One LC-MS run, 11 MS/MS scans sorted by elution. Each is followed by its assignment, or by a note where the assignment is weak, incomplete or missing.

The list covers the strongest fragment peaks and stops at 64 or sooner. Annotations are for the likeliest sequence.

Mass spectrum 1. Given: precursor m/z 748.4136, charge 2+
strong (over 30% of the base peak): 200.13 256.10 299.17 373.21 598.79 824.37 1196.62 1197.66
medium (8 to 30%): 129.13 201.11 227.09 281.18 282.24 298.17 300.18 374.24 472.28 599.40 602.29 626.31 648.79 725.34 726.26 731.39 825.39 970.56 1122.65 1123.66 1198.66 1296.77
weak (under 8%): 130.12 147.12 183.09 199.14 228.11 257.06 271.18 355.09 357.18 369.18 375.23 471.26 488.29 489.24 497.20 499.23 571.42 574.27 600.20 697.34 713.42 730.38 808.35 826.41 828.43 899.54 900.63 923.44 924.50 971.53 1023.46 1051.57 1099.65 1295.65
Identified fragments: y1 (147.12), y3 (373.21), y4 (472.28), y5 (571.42), y7 (828.43), y8 (899.54), y9 (970.56), y10 (1099.65), y11 (1196.62), y11 2+ (598.79), y12 (1295.65), y12 2+ (648.79), b2 (200.13), b3 (299.17), b9 (924.50), b10 (1023.46), b11 (1122.65), y1-H2O (129.13), b2-NH3 (183.09), b3-H2O (281.18), a3 (271.18), y3 iso1 (374.24), y8 iso1 (900.63), b11 iso1 (1123.66)
Proposed peptide: AKVPEAAQEVVPEK selected as M+1
Confidence: high
Also possible: none in contention

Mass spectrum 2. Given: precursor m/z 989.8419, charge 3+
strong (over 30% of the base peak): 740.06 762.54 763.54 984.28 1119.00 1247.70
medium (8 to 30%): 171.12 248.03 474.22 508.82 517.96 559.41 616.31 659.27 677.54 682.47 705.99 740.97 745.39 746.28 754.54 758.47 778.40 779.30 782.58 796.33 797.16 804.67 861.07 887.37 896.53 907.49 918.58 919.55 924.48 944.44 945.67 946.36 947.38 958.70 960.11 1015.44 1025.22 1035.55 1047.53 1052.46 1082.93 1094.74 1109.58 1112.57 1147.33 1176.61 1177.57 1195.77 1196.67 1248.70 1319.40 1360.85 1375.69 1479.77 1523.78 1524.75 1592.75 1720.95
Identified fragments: y2 (248.03), y8 (918.58), y9 (1047.53), y10 (1176.61), y11 (1247.70), y12 (1375.69), y13 2+ (745.39), b8 (907.49), b9 (1035.55), b13 (1479.77), b13 2+ (740.06), b14 (1592.75), b14 2+ (797.16), b15 (1720.95), b15 2+ (861.07), b16 2+ (896.53), b19 2+ (1082.93), b20 2+ (1147.33), b21 2+ (1196.67), b24 2+ (1360.85), y10 iso1 (1177.57), y11 iso1 (1248.70)
Proposed peptide: KALQ[Deamidated]EAHQQTLDDLQAEEDKVNTLTK
Confidence: low
Also possible: KALQEAHQ[Deamidated]QTLDDLQAEEDKVNTLTK - very low
The peaks do not settle the modification site.

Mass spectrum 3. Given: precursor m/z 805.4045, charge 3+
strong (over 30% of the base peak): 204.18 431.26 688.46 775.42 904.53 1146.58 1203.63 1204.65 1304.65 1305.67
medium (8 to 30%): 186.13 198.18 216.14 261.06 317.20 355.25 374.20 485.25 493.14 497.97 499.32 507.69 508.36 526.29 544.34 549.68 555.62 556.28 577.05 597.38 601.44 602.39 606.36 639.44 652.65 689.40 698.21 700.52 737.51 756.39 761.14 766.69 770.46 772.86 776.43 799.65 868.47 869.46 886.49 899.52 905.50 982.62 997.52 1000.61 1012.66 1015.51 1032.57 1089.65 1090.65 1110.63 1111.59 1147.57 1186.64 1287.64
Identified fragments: y2 (204.18), y3 (317.20), y4 (431.26), y4 2+ (216.14), y5 (544.34), y6 (601.44), y7 (688.46), y8 (775.42), y9 (904.53), y10 (1032.57), y11 (1089.65), y12 (1146.58), y13 (1203.63), y14 (1304.65), b6 (737.51), b7 (868.47), b8 (997.52), b8 2+ (499.32), b9 (1110.63), y2-H2O (186.13), y9-H2O (886.49), y10-NH3 (1015.51), y13-NH3 (1186.64), y14-NH3 (1287.64), b2-H3PO4 (198.18), b6-H3PO4 (639.44), b7-H3PO4 (770.46), b8-H3PO4 (899.52), b9-H3PO4 (1012.66), b20-H3PO4 2+ (1000.61), a3 (355.25), b5-H3PO4 or y5-H2O (526.29), b5-H2O or b10 2+ (606.36), prec-H3PO4 3+ (772.86), prec-H2O 3+ (799.65), y7 iso1 (689.40), y8 iso1 (776.43), b7 iso1 (869.46), y9 iso1 (905.50), y11 iso1 (1090.65), b9 iso1 (1111.59), y12 iso1 (1147.57), y13 iso1 (1204.65), y14 iso1 (1305.67)
Proposed peptide: KS[Phospho]SKLIMELTGGGQESSGLNLGK
Confidence: very low
Also possible: KSS[Phospho]KLIMELTGGGQESSGLNLGK - very low
The peaks do not settle the modification site.

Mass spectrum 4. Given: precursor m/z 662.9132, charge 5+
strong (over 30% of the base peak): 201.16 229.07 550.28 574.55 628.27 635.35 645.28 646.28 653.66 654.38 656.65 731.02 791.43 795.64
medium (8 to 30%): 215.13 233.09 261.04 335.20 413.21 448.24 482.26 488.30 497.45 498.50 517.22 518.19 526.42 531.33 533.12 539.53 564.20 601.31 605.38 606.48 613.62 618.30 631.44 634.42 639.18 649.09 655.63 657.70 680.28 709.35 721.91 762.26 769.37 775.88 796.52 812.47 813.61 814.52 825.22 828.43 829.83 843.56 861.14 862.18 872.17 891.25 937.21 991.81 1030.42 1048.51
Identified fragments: y3 (335.20), y4 (482.26), y6 (709.35), y13 2+ (812.47), y14 2+ (861.14), y14 3+ (574.55), b6 (631.44), b11 2+ (645.28), b14 2+ (795.64), b4-NH3 (413.21), b13 2+ or y12 2+ (731.02)
Proposed peptide: KPFGNSLFHMEDGEPYCEKDYINLFSTK selected as M+1
Confidence: fairly high
Also possible: none in contention

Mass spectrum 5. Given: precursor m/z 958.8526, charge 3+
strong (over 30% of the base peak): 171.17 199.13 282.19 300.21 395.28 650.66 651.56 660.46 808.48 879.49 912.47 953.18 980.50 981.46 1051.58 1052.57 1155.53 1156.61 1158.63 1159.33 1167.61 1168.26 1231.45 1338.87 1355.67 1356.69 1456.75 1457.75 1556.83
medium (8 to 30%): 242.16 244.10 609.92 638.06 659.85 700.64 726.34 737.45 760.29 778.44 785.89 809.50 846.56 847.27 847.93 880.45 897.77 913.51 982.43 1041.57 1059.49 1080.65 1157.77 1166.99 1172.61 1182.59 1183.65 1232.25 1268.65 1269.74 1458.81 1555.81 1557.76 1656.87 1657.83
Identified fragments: y5 (726.34), y7 (912.47), y8 (1041.57), y9 (1155.53), y10 (1268.65), y11 (1355.67), y12 (1456.75), y13 (1555.81), y14 (1656.87), y15 2+ (897.77), y20 2+ (1166.99), y21 2+ (1231.45), b2 (199.13), b3 (300.21), b10 (1080.65), b12 2+ (659.85), b14 2+ (760.29), b3-H2O (282.19), b4-H2O (395.28), b13-H2O 2+ (700.64), a2 (171.17), y13 2+ or y20 3+ (778.44), y18-NH3 2+ or y18-H2O 2+ (1059.49), y7 iso1 (913.51), y10 iso1 (1269.74), y11 iso1 (1356.69)
Proposed peptide: VVTLKPTVLEHTVTSLNEGEQYLFR selected as M+1
Confidence: fairly high
Also possible: none in contention

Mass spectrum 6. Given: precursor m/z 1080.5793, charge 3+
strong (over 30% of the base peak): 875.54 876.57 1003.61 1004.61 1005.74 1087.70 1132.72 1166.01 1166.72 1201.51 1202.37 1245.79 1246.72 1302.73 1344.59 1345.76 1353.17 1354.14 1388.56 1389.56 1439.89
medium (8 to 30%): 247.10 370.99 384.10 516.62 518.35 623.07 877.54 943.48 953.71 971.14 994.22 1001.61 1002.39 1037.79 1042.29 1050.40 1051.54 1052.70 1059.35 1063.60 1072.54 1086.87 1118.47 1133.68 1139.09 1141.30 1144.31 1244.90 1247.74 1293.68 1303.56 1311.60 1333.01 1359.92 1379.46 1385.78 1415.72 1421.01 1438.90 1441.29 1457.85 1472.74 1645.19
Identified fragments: y9 (875.54), y10 (1003.61), y11 (1132.72), y12 (1245.79), y14 (1457.85), y20 2+ (1051.54), y23 2+ (1166.01), y24 2+ (1201.51), y27 2+ (1353.17), y28 2+ (1388.56), y29 2+ (1438.90), y14-H2O (1439.89), y28-H2O 2+ (1379.46), b2-H2O (247.10), b5-H2O (518.35), b11-NH3 (1050.40), y26-NH3 2+ or y26-H2O 2+ (1293.68), y9 iso1 (876.57), y11 iso1 (1133.68)
Proposed peptide: YTVTATNSAGTATEN[Deamidated]LSVIVLEKPGPPVGPVR
Confidence: medium
Also possible: YTVTATN[Deamidated]SAGTATENLSVIVLEKPGPPVGPVR - very low
The peaks do not settle the modification site.

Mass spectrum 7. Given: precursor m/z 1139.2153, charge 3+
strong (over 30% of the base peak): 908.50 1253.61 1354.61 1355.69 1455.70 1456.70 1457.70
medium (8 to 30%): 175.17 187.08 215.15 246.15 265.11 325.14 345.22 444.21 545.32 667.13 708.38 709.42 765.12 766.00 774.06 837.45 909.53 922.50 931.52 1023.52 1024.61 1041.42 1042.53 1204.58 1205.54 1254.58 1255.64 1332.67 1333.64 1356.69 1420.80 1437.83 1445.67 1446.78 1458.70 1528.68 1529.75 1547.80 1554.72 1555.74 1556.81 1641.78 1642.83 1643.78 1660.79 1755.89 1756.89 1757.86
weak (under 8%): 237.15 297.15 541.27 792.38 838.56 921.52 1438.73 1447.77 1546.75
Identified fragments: y1 (175.17), y2 (246.15), y3 (345.22), y4 (444.21), y5 (545.32), y6 (708.38), y7 (837.45), y8 (908.50), y9 (1023.52), y11 (1253.61), y12 (1354.61), y13 (1455.70), y14 (1554.72), y15 (1641.78), y26 2+ (1437.83), b2 (265.11), b4 (541.27), b9 (1041.42), b10 (1204.58), b11 (1332.67), b11 2+ (667.13), b12 (1445.67), b13 (1546.75), b13 2+ (774.06), b13-H2O (1528.68), b14-NH3 (1642.83), b15-NH3 (1756.89), a2 (237.15), y16 or b15-H2O (1755.89), y6 iso1 (709.42), y7 iso1 (838.56), y8 iso1 (909.53), y9 iso1 (1024.61), b9 iso1 (1042.53), y11 iso1 (1254.58), y12 iso1 (1355.69), y13 iso1 (1456.70), y14 iso1 (1555.74), b14-NH3 iso1 (1643.78), b15-NH3 iso1 (1757.86)
Proposed peptide: YTFESDKGLYQLTINSVTTDDDAEYTVVAR selected as M+1
Confidence: medium
Also possible: YTFESDKGLYQ[Deamidated]LTINSVTTDDDAEYTVVAR - very low

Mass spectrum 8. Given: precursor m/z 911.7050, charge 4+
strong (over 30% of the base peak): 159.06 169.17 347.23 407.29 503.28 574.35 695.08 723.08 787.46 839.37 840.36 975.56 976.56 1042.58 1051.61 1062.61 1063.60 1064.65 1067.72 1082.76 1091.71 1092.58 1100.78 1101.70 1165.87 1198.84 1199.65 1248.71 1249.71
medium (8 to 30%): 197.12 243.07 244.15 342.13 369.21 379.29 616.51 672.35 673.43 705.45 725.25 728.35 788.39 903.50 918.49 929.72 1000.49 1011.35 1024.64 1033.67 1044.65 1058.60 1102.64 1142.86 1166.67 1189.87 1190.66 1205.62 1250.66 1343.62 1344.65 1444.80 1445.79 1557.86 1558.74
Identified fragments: y3 (347.23), y5 (503.28), y6 (574.35), y7 (673.43), y8 (787.46), y9 (918.49), y10 (975.56), y11 (1062.61), y12 (1248.71), y14 (1444.80), y14 2+ (723.08), b4 (407.29), b8 (839.37), b19 3+ (672.35), b21 2+ (1100.78), b23 2+ (1198.84), y11-H2O (1044.65), b21-H2O 2+ (1091.71), b23-H2O 2+ (1189.87), a4 (379.29), Imm-W (159.06), y8 iso1 (788.39), y11 iso1 (1063.60), y12 iso1 (1249.71), y14 iso1 (1445.79)
Proposed peptide: LGVHPLSC[+31.9898]HGWVLGEHGDSSVPVWSGMNVAGVSLK
Confidence: very low
Also possible: none in contention

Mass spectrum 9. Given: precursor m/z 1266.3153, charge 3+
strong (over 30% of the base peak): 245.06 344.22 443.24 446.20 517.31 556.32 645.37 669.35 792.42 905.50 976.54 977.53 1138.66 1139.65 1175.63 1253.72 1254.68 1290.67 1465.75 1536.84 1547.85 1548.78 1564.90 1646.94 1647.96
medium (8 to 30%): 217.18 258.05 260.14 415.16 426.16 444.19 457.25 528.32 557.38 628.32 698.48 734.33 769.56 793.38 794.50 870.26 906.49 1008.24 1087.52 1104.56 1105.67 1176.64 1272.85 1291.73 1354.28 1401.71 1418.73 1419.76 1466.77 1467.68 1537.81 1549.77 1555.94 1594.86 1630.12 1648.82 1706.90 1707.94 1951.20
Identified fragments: y2 (260.14), y4 (446.20), y5 (517.31), y6 (645.37), y7 (792.42), y8 (905.50), y9 (976.54), y10 (1104.56), y11 (1175.63), y12 (1290.67), y13 (1418.73), y14 (1547.85), y15 (1646.94), b2 (245.06), b3 (344.22), b4 (443.24), b5 (556.32), b6 (669.35), b10 (1138.66), b13 (1465.75), b14 (1536.84), b16 (1706.90), y6-NH3 (628.32), y10-NH3 (1087.52), a2 (217.18), a5 (528.32), b11 or b23 2+ (1253.72), y13-NH3 or b26-H2O 2+ (1401.71), y7 iso1 (793.38), y8 iso1 (906.49), y9 iso1 (977.53), y10 iso1 (1105.67), b10 iso1 (1139.65), y11 iso1 (1176.64), y12 iso1 (1291.73), y13 iso1 (1419.76), b13 iso1 (1466.77), b14 iso1 (1537.81), y14 iso1 (1548.78), y15 iso1 (1647.96), b16 iso1 (1707.94)
Proposed peptide: MLVVLLQANRDPDAGIDEAQVEQDAQALFQAGELK selected as M+1
Confidence: medium
Also possible: none in contention

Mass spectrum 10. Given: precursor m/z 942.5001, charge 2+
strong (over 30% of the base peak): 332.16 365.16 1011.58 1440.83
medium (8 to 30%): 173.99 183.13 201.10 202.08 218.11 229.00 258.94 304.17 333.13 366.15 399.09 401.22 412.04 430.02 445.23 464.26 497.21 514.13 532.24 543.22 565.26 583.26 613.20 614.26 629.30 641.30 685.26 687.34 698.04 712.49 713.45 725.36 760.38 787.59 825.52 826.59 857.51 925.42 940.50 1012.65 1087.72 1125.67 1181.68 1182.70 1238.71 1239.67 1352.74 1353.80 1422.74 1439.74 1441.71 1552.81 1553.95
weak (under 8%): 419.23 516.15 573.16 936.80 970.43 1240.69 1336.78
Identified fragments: y2 (218.11), y3 (365.16), y4 (464.26), y5 (565.26), y6 (712.49), y7 (825.52), y8 (940.50), y9 (1011.58), y11 (1181.68), y12 (1238.71), y13 (1352.74), y14 (1439.74), y15 (1552.81), b2 (332.16), b3 (445.23), b4 (532.24), b7 (760.38), y2-NH3 (201.10), y14-NH3 (1422.74), b5-NH3 (629.30), b6-H2O (685.26), a2 (304.17), y3 iso1 (366.15), y6 iso1 (713.45), y11 iso1 (1182.70), y12 iso1 (1239.67), y13 iso1 (1353.80), y15 iso1 (1553.95)
Proposed peptide: LW[Dioxidation]ISNGGLADIFTVFAK
Confidence: fairly high
Also possible: none in contention

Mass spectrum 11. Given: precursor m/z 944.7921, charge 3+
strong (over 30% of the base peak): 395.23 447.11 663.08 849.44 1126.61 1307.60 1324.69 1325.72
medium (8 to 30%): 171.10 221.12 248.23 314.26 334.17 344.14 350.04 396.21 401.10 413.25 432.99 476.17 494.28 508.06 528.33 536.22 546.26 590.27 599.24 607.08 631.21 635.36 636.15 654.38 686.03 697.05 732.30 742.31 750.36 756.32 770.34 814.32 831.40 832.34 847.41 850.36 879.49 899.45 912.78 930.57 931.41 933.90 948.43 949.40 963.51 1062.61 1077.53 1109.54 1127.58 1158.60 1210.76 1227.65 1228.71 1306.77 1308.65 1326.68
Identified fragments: y2 (248.23), y3 (395.23), y4 (494.28), y8 (963.51), y9 (1126.61), y10 (1227.65), y11 (1324.69), y11 2+ (663.08), b2 (221.12), b3 (350.04), b4 (536.22), b5 (635.36), b6 (750.36), b8 (948.43), y9-NH3 (1109.54), b6-H2O (732.30), b10-H2O (1158.60), b7-H2O or y7-H2O (831.40), y7 or b7 (849.44), y3 iso1 (396.21), y9 iso1 (1127.58), y10 iso1 (1228.71), y11 iso1 (1325.72)
Proposed peptide: YGEWVDVVIDDCLPTYNNQLVFTK selected as M+1
Confidence: fairly high
Also possible: none in contention

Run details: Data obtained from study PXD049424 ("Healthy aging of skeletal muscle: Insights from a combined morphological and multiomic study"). Sample: Homo sapiens. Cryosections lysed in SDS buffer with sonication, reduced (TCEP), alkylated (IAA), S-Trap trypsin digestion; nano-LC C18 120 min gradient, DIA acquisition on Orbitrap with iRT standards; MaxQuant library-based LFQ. Conditions of this sample: material: skeletal muscle biopsy; clinical group: healthy (no neuromuscular disorder); extract: whole tissue protein lysate, tryptic digest. The enzyme used for digestion was trypsin. Peptides were fragmented with HCD and the spectra were recorded on Orbitrap Fusion Lumos. Fragment tolerance: 0.5 m/z.